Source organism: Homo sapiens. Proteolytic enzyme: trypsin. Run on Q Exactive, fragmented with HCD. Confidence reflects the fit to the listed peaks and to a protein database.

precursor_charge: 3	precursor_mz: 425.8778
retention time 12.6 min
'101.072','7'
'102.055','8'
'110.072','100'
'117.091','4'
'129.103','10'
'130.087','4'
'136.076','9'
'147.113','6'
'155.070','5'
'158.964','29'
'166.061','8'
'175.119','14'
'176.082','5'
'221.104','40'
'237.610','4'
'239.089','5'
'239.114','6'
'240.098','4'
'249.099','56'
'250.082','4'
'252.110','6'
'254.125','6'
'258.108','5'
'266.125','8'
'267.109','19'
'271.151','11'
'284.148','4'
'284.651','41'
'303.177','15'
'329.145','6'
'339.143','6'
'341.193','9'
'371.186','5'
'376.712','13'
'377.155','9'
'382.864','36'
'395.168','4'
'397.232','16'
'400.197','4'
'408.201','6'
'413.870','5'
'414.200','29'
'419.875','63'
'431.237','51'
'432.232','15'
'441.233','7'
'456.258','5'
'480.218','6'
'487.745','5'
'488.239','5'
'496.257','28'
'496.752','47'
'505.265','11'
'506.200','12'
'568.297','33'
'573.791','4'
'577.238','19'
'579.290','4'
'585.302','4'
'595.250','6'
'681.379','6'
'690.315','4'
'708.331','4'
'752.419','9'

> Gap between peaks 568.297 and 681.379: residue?
The gap amounts to 113.082; the matching residue is leucine or isoleucine (L/I) at residue mass 113.084.

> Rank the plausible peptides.
EHQEALHQQR
Probability: 99%
Runners-up: none

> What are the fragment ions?
175.119 (y1), 303.177 (y2), 431.237 (y3), 568.297 (y4), 284.651 (y4 2+), 681.379 (y5), 341.193 (y5 2+), 752.419 (y6), 376.712 (y6 2+), 441.233 (y7 2+), 505.265 (y8 2+), 573.791 (y9 2+), 382.864 (y9 3+), 267.109 (b2), 395.168 (b3), 595.250 (b5), 708.331 (b6), 432.232 (y7-H2O 2+), 496.257 (y8-H2O 2+), 496.752 (y8-NH3 2+), 249.099 (b2-H2O), 377.155 (b3-H2O), 506.200 (b4-H2O), 577.238 (b5-H2O), 690.315 (b6-H2O), 102.055 (a1), 239.114 (a2), 419.875 (parent-H2O 3+), 240.098 (int. QE-H2O), 258.108 (int. QE), 266.125 (int. HQ), 329.145 (int. QEA), 101.072 (immonium Q), 110.072 (immonium H)